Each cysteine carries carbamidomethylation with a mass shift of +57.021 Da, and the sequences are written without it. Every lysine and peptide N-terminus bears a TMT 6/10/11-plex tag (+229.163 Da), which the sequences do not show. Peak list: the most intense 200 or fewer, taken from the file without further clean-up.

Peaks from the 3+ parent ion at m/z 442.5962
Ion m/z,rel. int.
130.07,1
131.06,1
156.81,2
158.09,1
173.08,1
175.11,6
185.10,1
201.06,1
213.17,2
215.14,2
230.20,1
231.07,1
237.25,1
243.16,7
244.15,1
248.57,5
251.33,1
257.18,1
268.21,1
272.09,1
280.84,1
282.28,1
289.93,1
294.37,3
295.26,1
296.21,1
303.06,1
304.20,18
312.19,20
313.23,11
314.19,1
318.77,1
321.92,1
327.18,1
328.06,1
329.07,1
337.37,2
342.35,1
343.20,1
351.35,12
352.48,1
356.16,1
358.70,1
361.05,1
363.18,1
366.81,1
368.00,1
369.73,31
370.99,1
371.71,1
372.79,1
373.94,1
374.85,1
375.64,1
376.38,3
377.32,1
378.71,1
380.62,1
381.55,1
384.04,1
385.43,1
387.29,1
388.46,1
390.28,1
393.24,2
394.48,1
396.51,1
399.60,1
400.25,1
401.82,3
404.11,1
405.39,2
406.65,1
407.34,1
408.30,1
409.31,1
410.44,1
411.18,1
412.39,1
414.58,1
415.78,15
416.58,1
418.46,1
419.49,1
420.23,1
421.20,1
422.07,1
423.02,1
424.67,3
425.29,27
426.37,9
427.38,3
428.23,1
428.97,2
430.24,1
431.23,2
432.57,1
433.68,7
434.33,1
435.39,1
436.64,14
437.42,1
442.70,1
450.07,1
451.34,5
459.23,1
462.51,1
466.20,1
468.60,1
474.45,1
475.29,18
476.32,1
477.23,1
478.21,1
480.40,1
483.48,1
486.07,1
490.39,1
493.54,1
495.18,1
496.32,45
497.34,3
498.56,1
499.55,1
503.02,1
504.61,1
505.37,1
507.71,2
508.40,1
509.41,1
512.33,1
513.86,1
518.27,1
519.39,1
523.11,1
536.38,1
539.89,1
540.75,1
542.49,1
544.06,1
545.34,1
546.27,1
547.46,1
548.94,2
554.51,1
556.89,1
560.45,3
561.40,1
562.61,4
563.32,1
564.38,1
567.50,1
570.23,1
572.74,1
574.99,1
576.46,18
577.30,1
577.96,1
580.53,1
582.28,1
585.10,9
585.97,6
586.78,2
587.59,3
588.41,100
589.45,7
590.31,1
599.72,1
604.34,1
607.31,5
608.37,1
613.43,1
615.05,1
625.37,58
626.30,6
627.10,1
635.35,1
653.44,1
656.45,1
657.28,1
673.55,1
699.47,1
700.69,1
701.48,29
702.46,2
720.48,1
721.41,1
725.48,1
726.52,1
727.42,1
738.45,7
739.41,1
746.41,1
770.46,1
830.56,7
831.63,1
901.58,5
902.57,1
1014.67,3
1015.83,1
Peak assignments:
175.11,y1
213.17,y3(2+)
312.19,y2
351.35,b5(2+)
369.73,y6(2+)
415.78,b6(2+)
425.29,y3
436.64,parent-H2O(3+)
451.34,b7(2+)
475.29,b3
476.32,b3 M+1
496.32,y4
497.34,y4 M+1
576.46,b9(2+)
588.41,b4
589.45,b4 M+1
607.31,y5-H2O
608.37,y5-H2O M+1
625.37,y5
626.30,y5 M+1
701.48,b5
702.46,b5 M+1
738.45,y6
739.41,y6 M+1
830.56,b6
831.63,b6 M+1
901.58,b7
902.57,b7 M+1
1014.67,b8
1015.83,b8 M+1
Possible sequences:
1) TSGIIEALHR [near certain]
Modifications: only the fixed ones | Chemical formula: C55[13C]4H101N16[15N]O17 | Explained intensity: 70% | Backbone bonds with an ion: 7 of 9 | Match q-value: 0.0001 | Protein: Zinc finger-containing ubiquitin peptidase 1 (ZUP1, Q96AP4) | Position in protein: 319-328 | Species: Homo sapiens | Measured neutral mass: 1324.767 Da | Residues the ladder does not order: T1-G3

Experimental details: Sample source (organism): Homo sapiens. The study develops small-molecule molecular glues that reprogram the CRL4-CRBN E3 ligase to degrade the Treg transcription factor Helios. Global proteomics in Jurkat cells treated with DMSO (triplicate) or 1 µM of compound ALV1 or ALV2 for 4 hours assesses degradation selectivity, with all conditions multiplexed in one TMT 11-plex pool analysed as 24 fractions. Sample conditions: run type: fraction series; strain: Jurkat; material: cells; health: T-cell acute lymphoblastic leukemia cell line; time: 4 hours; tmt channels: vehicle (DMSO) x3, ALV1 1 µM, ALV2 1 µM; fraction: 11. Digestion enzyme: trypsin. Fragmentation: CID; instrument: Orbitrap Fusion Lumos. Fragment masses are of low resolution, good to about 0.5 m/z.